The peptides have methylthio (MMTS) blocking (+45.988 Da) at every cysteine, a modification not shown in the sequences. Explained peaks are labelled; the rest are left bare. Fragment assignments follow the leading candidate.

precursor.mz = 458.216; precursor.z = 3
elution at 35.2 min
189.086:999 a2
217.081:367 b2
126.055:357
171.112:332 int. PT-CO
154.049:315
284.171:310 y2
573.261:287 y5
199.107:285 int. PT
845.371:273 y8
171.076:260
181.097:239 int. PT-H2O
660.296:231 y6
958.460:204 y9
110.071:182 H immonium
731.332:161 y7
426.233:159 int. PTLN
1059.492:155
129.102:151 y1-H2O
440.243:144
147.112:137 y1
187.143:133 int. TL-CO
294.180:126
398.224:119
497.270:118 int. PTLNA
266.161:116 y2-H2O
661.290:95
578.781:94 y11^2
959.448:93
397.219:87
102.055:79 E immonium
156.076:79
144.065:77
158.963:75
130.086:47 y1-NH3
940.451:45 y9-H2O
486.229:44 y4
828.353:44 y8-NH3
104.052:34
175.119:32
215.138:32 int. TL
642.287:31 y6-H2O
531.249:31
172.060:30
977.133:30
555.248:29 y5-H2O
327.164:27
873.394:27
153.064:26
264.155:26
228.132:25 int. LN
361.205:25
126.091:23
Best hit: SEPTLNASSSDHK
Probability correct: 0.99
Chemical formula: C55H89N17O24
Calculated mass: 1371.6266 Da
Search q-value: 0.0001
Protein match: Transcriptional activator of sulfur metabolism MET4 (MET4, P32389)
Position in protein: 528-540
Precursor neutral mass: 1371.626 Da
Order not shown by the fragments: S1-E2, P3-T4, S10-D11

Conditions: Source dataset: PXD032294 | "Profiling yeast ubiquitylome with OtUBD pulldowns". The biological source of the sample is Saccharomyces cerevisiae. Sample conditions: material: whole cell lysate, affinity pulldown eluate; medium: YPD; time: mid-exponential phase. Digestion of the proteins employed trypsin. For these measurements the instrument was Q Exactive.